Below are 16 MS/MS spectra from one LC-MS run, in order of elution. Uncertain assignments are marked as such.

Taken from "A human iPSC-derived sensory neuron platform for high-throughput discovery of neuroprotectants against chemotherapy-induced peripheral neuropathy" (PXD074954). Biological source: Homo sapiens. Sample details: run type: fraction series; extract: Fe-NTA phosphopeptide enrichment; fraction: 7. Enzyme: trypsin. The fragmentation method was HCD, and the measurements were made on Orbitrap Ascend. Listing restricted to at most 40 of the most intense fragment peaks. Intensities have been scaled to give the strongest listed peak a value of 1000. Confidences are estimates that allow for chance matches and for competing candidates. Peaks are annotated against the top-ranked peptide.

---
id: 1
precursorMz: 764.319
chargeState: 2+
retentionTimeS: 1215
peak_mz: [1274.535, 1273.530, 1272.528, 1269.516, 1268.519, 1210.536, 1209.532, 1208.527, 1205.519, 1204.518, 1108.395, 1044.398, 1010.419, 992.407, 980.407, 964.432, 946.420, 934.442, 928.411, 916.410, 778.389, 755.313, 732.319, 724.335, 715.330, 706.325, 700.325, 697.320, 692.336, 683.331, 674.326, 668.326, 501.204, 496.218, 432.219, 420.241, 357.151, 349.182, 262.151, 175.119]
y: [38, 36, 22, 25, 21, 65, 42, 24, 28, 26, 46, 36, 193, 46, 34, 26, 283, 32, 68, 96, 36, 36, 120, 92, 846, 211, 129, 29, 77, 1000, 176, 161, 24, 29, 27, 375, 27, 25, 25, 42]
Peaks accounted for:
175.119: y1
262.151: y2
349.182: y3
420.241: b1
432.219: y4-CH4SO
496.218: y4
715.330: precursor-H3PO4^2
732.319: precursor-CH4SO^2
755.313: precursor-H2O^2
778.389: b5
934.442: b7-H3PO4
1010.419: y10-H3PO4
1044.398: y10-CH4SO
1108.395: y10
Peptide: [TMTpro]-DPSSSSS[Phospho]M[Oxidation]SSR (confidence 45%); [TMTpro]-DPSSSS[Phospho]SM[Oxidation]SSR (confidence 45%)
Source protein: Roundabout homolog 1 (ROBO1, Q9Y6N7)
Neutral mass: 1526.623 Da

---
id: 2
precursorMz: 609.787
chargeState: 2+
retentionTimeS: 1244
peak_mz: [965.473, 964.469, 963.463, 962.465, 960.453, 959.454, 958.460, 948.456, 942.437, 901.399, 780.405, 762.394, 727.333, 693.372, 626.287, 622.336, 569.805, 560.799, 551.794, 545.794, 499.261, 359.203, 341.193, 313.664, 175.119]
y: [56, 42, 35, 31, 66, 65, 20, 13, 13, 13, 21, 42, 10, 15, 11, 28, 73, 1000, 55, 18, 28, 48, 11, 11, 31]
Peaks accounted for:
175.119: y1
341.193: y3-H2O
359.203: y3
499.261: y5-H3PO4
560.799: precursor-H3PO4^2
622.336: b3
693.372: b4
762.394: b5-H3PO4
Peptide: [TMTpro]-STEAS[Phospho]PSR (confidence 85%); [TMTpro]-STEASPS[Phospho]R (confidence 10%)
Modifications: a TMTpro tag on the N-terminus and phosphorylation on S5
Source protein: Voltage-dependent calcium channel gamma-4 subunit (CACNG4, Q9UBN1)
Neutral mass: 1217.559 Da
Residues the ladder does not order: S1-E3, P6-S7

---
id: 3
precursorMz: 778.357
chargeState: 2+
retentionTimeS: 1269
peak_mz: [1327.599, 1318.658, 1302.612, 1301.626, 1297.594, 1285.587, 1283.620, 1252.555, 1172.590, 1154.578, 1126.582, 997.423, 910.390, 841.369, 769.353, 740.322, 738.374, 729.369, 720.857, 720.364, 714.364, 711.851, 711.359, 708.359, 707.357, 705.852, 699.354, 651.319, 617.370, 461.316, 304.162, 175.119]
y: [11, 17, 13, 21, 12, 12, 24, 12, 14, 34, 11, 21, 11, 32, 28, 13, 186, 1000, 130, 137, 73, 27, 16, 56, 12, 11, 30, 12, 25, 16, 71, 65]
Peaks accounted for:
175.119: y1
304.162: y2
461.316: b1
617.370: b3-H3PO4
729.369: precursor-H3PO4^2
740.322: y6
769.353: precursor-H2O^2
841.369: y7
910.390: y8-H3PO4
997.423: y9-H3PO4
1154.578: b8-H3PO4
1252.555: b8
1283.620: b9-H3PO4
Peptide: [TMTpro]-RSS[Phospho]TGSYEER (confidence 75%); [TMTpro]-RS[Phospho]STGSYEER (confidence 20%)
Source protein: Fasciculation and elongation protein zeta-2 (FEZ2, Q9UHY8)
Neutral mass: 1554.699 Da

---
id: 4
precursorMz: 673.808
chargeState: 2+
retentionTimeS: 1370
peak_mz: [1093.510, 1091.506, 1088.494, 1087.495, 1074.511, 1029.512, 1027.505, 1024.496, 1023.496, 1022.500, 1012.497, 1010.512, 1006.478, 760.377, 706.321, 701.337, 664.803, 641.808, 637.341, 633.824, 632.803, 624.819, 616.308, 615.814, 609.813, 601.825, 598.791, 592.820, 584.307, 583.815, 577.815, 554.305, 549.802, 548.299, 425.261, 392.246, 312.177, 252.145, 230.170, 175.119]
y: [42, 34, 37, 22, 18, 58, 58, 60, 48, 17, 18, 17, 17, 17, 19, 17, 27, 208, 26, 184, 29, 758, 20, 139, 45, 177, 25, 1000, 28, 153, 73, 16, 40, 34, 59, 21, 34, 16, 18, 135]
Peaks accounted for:
175.119: y1
312.177: y2
392.246: b1
425.261: y3
548.299: b3-H3PO4
554.305: y4
624.819: precursor-H3PO4^2
637.341: y5-CH4SO
641.808: precursor-CH4SO^2
664.803: precursor-H2O^2
701.337: y5
1074.511: b7-H3PO4
Peptide: [TMTpro]-SS[Phospho]SM[Oxidation]ELHR (confidence 50%); [TMTpro]-SSS[Phospho]M[Oxidation]ELHR (confidence 40%); [TMTpro]-S[Phospho]SSM[Oxidation]ELHR (confidence 5%)
Source protein: DENN domain-containing protein 4C (DENND4C, Q5VZ89)
Neutral mass: 1345.601 Da

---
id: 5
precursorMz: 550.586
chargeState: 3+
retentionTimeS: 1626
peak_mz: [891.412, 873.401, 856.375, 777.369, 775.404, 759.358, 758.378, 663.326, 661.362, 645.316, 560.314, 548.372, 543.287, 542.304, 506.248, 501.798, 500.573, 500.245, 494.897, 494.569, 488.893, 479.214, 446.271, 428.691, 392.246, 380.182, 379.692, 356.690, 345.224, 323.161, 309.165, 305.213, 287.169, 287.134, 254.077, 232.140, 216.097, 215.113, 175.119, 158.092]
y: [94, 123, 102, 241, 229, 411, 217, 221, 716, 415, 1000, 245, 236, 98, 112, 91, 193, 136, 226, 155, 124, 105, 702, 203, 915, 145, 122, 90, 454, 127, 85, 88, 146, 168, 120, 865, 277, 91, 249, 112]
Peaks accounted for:
158.092: y1-NH3
175.119: y1
215.113: y2-NH3
216.097: NT internal
232.140: y2
305.213: whole tag
345.224: y3
379.692: y7-NH3^2
392.246: b1
446.271: y4
542.304: y5-H2O
543.287: y5-NH3
560.314: y5
661.362: y6
663.326: b4-H3PO4
758.378: y7-NH3
775.404: y7
777.369: b5-H3PO4
891.412: b6-H3PO4
Peptide: [TMTpro]-SSS[Phospho]DNNTNTLGR (confidence 70%); [TMTpro]-SS[Phospho]SDNNTNTLGR (confidence 25%)
Source protein: E3 ubiquitin-protein ligase HECTD1 (HECTD1, Q9ULT8)
Neutral mass: 1648.736 Da

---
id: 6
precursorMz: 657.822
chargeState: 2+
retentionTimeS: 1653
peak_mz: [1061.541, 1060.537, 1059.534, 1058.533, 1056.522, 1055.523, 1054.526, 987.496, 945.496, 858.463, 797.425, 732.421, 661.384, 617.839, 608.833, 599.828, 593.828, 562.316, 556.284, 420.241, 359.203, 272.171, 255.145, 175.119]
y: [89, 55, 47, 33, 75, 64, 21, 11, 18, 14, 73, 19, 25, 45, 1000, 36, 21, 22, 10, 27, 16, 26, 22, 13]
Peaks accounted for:
175.119: y1
255.145: y2-NH3
272.171: y2
359.203: y3
420.241: b1
556.284: y6-H3PO4
562.316: b3
608.833: precursor-H3PO4^2
661.384: b4
732.421: b5
797.425: y9-H3PO4
858.463: b7-H3PO4
945.496: b8-H3PO4
Peptide: [TMTpro]-DAAVAGS[Phospho]SPR (confidence 95%); [TMTpro]-DAAVAGSS[Phospho]PR (confidence 5%)
Modifications: a TMTpro tag on the N-terminus and phosphorylation on S7
Source protein: Phosphatidylinositol polyphosphate 5-phosphatase type IV (INPP5E, Q9NRR6)
Neutral mass: 1313.629 Da
Residues the ladder does not order: G6-S7

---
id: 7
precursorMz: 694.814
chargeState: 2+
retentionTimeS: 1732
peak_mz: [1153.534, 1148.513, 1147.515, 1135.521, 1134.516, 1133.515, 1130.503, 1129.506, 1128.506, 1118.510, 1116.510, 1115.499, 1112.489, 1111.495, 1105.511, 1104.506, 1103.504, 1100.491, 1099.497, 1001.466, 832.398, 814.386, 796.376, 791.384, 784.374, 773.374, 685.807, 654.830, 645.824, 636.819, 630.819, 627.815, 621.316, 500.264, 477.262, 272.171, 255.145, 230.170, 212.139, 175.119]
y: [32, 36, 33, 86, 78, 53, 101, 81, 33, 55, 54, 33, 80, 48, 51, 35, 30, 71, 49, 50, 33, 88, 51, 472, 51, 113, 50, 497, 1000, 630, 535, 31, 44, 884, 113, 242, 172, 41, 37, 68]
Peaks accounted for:
175.119: y1
255.145: y2-NH3
272.171: y2
477.262: b2
500.264: y4
621.316: b4
645.824: precursor-H3PO4^2
685.807: precursor-H2O^2
791.384: b6-H3PO4
814.386: y8-H3PO4
Peptide: [TMTpro]-GDSGST[Phospho]PMPR (confidence 80%); [TMTpro]-GDSGS[Phospho]TPMPR (confidence 15%)
Source protein: Mitoguardin 2 (MIGA2, Q7L4E1)
Neutral mass: 1387.613 Da

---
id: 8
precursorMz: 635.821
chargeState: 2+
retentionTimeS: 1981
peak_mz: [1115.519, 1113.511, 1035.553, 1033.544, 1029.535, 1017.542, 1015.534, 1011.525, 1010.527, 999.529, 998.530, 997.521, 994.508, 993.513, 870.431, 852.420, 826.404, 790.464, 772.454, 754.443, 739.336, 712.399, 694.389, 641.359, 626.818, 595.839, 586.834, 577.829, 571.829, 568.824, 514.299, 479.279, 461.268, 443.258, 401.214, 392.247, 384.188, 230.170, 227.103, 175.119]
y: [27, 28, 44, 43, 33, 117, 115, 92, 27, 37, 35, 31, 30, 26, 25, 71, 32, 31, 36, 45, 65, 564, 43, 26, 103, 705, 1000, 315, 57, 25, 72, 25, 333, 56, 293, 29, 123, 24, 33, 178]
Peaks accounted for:
175.119: y1
227.103: PE internal
384.188: y3-NH3
392.247: b1
401.214: y3
461.268: b2-H3PO4
514.299: y4
586.834: precursor-H3PO4^2
626.818: precursor-H2O^2
694.389: y6-H2O
712.399: y6
739.336: b4-H2O
772.454: b5-H3PO4
852.420: b5-H2O
870.431: b5
Peptide: [TMTpro]-SS[Phospho]PTLPER (confidence 99%)
Modifications: a TMTpro tag on the N-terminus and phosphorylation on S2
Source protein: Iroquois-class homeodomain protein IRX-1 (IRX1, P78414)
Neutral mass: 1269.627 Da
Residues the ladder does not order: P3-T4, P6-E7

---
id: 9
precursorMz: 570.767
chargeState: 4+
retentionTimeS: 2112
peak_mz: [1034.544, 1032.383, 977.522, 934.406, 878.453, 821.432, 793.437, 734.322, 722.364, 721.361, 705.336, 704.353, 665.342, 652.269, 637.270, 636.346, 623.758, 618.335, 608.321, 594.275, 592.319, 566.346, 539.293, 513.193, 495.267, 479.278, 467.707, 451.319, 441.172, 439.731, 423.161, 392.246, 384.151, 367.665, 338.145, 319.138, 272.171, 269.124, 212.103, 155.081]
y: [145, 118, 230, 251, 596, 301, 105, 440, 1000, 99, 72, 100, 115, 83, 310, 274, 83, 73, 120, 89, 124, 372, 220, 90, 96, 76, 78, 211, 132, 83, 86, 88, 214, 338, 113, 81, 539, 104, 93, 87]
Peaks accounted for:
155.081: GP internal
212.103: GPG internal
269.124: GPGG internal
272.171: y2
319.138: y5^2
367.665: y6^2
384.151: PGGGD internal
392.246: b1
479.278: b2
513.193: PGGGDE internal
539.293: y5-H3PO4
608.321: b3
623.758: y12^2
636.346: y6-H3PO4
637.270: y5
652.269: y13^2
665.342: b4
704.353: b5-H2O
722.364: b5
734.322: y6
793.437: a6
821.432: b6
878.453: b7
977.522: b8
1034.544: b9
Peptide: [TMTpro]-SSEGGVGVGPGGGDEPPTS[Phospho]PR (confidence 95%); [TMTpro]-SSEGGVGVGPGGGDEPPT[Phospho]SPR (confidence 5%)
Modifications: a TMTpro tag on the N-terminus and phosphorylation on S19
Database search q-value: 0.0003
Source protein: Insulin receptor substrate 2 (IRS2, Q9Y4H2)
Neutral mass: 2279.039 Da
Residues the ladder does not order: P10-E15, P17-S19, P20-R21

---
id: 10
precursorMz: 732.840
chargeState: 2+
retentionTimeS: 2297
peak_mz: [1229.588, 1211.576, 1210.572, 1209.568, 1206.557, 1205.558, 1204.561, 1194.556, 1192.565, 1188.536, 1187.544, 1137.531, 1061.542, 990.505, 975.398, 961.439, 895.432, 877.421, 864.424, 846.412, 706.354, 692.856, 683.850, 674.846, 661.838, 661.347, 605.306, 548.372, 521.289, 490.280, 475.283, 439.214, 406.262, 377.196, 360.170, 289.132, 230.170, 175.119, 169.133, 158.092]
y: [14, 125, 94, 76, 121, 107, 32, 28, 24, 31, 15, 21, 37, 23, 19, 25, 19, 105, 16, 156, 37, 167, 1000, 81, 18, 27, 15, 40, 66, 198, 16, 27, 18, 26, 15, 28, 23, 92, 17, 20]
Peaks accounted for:
158.092: y1-NH3
175.119: y1
289.132: y2-NH3
360.170: y3-NH3
377.196: y3
406.262: b1
490.280: y4
521.289: b2
605.306: y5
661.347: b4-H3PO4
683.850: precursor-H3PO4^2
706.354: y6
846.412: y8-H3PO4
877.421: b6-H3PO4
961.439: y9-H3PO4
975.398: b6
990.505: b7-H3PO4
1061.542: b8-H3PO4
Peptide: [TMTpro]-TDAS[Phospho]TDLAMR (confidence 98%)
Modifications: a TMTpro tag on the N-terminus and phosphorylation on S4
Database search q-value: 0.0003
Source protein: Protein Daple (CCDC88C, Q9P219)
Neutral mass: 1463.665 Da
Residues the ladder does not order: A3-S4, A8-M9

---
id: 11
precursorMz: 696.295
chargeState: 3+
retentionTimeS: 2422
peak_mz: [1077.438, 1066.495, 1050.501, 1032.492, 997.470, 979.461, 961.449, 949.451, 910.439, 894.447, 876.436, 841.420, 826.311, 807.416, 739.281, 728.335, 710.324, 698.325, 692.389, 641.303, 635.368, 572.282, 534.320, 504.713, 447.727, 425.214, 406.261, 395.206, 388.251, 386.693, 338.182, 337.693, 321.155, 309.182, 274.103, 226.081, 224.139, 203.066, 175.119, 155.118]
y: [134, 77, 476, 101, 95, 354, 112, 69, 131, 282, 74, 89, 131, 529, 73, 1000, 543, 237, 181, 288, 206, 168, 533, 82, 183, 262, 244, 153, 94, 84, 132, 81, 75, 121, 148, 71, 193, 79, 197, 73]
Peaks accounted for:
175.119: y1
203.066: DS internal
274.103: TGD internal
321.155: y2-NH3
338.182: y2
406.261: b1
425.214: y3
504.713: y8-H3PO4^2
534.320: b2
572.282: y4
635.368: b3
641.303: y5-H3PO4
692.389: b4
728.335: y6-H3PO4
739.281: y5
807.416: b5
826.311: y6
841.420: y7-H3PO4
876.436: b6-H2O
894.447: b6
1050.501: b8-H3PO4
Peptide: [TMTpro]-TQTGDSSS[Phospho]ISS[Phospho]FSYR (confidence 80%); [TMTpro]-TQTGDSS[Phospho]SISS[Phospho]FSYR (confidence 15%)
Source protein: GRIP1-associated protein 1 (GRIPAP1, Q4V328)
Neutral mass: 2085.863 Da

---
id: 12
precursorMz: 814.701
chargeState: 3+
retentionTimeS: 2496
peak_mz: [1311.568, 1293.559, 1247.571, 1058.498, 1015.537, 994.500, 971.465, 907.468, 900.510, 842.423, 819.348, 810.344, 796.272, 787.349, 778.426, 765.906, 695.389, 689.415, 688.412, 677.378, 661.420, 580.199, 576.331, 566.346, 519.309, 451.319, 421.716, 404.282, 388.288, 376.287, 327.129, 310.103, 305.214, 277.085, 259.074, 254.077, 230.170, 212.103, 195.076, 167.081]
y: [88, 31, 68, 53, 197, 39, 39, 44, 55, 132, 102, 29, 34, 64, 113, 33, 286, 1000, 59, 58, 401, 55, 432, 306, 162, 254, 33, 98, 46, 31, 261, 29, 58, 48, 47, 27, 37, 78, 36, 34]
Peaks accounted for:
212.103: PN internal
259.074: EM[Oxidation]-H2O internal
277.085: EM[Oxidation] internal
305.214: whole tag
327.129: PND internal
376.287: a1
404.282: b1
421.716: y4^2
451.319: y1
519.309: b2
566.346: y2
576.331: b3
661.420: a4
677.378: y3-H2O
689.415: b4
695.389: y3
778.426: y4-CH4SO
842.423: y4
900.510: b6
907.468: y5-CH4SO
971.465: y5
994.500: y6-CH4SO
1015.537: b7
1058.498: y6
Peptide: [TMTpro]-VDGIPNDSS[Phospho]DSEM[Oxidation]EDK[TMTpro] (confidence 50%); [TMTpro]-VDGIPNDS[Phospho]SDSEM[Oxidation]EDK[TMTpro] (confidence 45%)
Source protein: 3'-5' RNA helicase YTHDC2 (YTHDC2, Q9H6S0)
Neutral mass: 2441.081 Da

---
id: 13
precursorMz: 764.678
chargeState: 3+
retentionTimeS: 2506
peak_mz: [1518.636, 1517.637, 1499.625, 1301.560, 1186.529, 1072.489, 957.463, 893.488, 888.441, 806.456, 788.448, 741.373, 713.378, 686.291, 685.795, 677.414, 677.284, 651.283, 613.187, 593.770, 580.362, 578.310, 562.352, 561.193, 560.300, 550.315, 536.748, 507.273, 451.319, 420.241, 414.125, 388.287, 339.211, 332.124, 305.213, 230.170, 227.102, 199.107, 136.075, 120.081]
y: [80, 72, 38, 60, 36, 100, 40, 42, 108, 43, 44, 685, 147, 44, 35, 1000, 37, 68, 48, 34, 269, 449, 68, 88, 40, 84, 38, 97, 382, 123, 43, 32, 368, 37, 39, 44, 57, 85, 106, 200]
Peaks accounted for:
120.081: immonium F
136.075: immonium Y
199.107: EP-CO internal
227.102: EP internal
305.213: whole tag
339.211: y3^2
420.241: b1
451.319: y1
507.273: b2
550.315: a3
560.300: b3-H2O
562.352: y2-H2O
578.310: b3
580.362: y2
677.414: y3
713.378: a4
741.373: b4
788.448: y4-H2O
806.456: y4
888.441: b5
893.488: y5
957.463: b6-H3PO4
1072.489: b7-H3PO4
1186.529: b8-H3PO4
1301.560: b9-H3PO4
1517.637: b11-H3PO4
1518.636: b11-H3PO4 isotope
Peptide: [TMTpro]-DSAYFS[Phospho]DNDSEPEK[TMTpro] (confidence 99%)
Modifications: a TMTpro tag on the N-terminus, phosphorylation on S6 and a TMTpro tag on K14
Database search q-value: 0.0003
Source protein: Serine/threonine-protein kinase LMTK2 (LMTK2, Q8IWU2)
Neutral mass: 2291.012 Da
Residues the ladder does not order: S6-D9

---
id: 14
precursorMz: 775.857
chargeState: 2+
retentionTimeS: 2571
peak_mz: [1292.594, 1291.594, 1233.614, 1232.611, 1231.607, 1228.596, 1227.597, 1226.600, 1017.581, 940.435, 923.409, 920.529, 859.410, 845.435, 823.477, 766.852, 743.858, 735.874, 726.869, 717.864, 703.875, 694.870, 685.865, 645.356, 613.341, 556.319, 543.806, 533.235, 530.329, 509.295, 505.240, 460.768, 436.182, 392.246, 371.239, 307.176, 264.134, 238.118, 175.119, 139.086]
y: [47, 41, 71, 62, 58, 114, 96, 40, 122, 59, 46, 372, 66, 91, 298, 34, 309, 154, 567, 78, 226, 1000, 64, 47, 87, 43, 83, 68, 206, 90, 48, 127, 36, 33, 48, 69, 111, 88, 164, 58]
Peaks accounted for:
175.119: y1
392.246: b1
530.329: y4
645.356: y5
726.869: precursor-H3PO4^2
743.858: precursor-CH4SO^2
766.852: precursor-H2O^2
845.435: y7
923.409: b6-H3PO4
Peptide: [TMTpro]-SM[Oxidation]S[Phospho]AEDLLER (confidence 75%); [TMTpro]-S[Phospho]M[Oxidation]SAEDLLER (confidence 25%)
Source protein: Protein Shroom3 (SHROOM3, Q8TF72)
Neutral mass: 1549.699 Da

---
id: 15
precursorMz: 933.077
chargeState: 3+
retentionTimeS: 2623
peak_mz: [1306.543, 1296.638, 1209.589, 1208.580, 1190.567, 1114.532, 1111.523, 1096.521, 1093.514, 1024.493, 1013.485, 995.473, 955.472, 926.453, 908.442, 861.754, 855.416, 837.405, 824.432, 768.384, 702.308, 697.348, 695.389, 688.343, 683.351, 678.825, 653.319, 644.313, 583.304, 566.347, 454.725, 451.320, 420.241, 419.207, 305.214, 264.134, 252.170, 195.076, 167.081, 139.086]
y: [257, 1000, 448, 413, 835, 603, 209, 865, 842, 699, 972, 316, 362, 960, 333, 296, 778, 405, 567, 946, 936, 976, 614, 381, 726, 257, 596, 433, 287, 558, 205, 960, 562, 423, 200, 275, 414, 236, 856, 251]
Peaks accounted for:
305.214: whole tag
420.241: b1
451.320: y1
566.347: y2
583.304: b2
653.319: y9-H3PO4^2
695.389: y3
697.348: b3
702.308: y9^2
768.384: b4
824.432: y4
837.405: b5-H2O
855.416: b5
908.442: b6-H2O
926.453: b6
955.472: y5
995.473: b7-H2O
1013.485: b7
1024.493: y6-H3PO4
1096.521: b8-H2O
1111.523: y7-H3PO4
1114.532: b8
1208.580: y8-H3PO4
1209.589: y8-H3PO4 isotope
1296.638: b10-H3PO4
1306.543: y8
Peptide: [TMTpro]-DYNASASTIS[Phospho]PPSS[Phospho]MEEDK[TMTpro] (confidence 85%); [TMTpro]-DYNASASTIS[Phospho]PPS[Phospho]SMEEDK[TMTpro] (confidence 15%)
Modifications: a TMTpro tag on the N-terminus, phosphorylation on S10, phosphorylation on S14 and a TMTpro tag on K19
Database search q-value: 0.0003
Source protein: Microtubule-associated protein 1B (MAP1B, P46821)
Neutral mass: 2796.209 Da
Residues the ladder does not order: I9-S10, P12-S14

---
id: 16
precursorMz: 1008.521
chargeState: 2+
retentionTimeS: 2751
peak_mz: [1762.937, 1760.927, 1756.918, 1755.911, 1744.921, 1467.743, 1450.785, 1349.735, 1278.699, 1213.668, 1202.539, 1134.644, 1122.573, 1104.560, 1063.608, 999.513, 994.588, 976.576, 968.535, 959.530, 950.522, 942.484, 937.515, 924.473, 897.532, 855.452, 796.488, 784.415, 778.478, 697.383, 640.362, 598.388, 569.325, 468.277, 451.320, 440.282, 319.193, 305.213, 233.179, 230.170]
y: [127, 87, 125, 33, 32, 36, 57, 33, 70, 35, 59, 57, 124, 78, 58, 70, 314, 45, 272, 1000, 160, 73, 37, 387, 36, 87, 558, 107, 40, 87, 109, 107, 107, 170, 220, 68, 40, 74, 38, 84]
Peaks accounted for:
305.213: whole tag
440.282: a1
451.320: y1
468.277: b1
569.325: b2
598.388: y2
640.362: b3
697.383: b4
778.478: y4-H2O
784.415: b5
796.488: y4
855.452: b6
897.532: y5
924.473: b7-H3PO4
959.530: precursor-H3PO4^2
976.576: y6-H2O
994.588: y6
999.513: precursor-H2O^2
1063.608: y7-H3PO4
1122.573: b9-H3PO4
1134.644: y8-H3PO4
1202.539: b9-H2O
1278.699: y10-H3PO4
1349.735: y11-H3PO4
1450.785: y12-H3PO4
1467.743: b12-H3PO4
Peptide: [TMTpro]-YTAGSAS[Phospho]PTPTFK[TMTpro] (confidence 98%)
Modifications: a TMTpro tag on the N-terminus, phosphorylation on S7 and a TMTpro tag on K13
Source protein: Bridge-like lipid transfer protein family member 1 (BLTP1, Q2LD37)
Neutral mass: 2015.027 Da
Residues the ladder does not order: P10-T11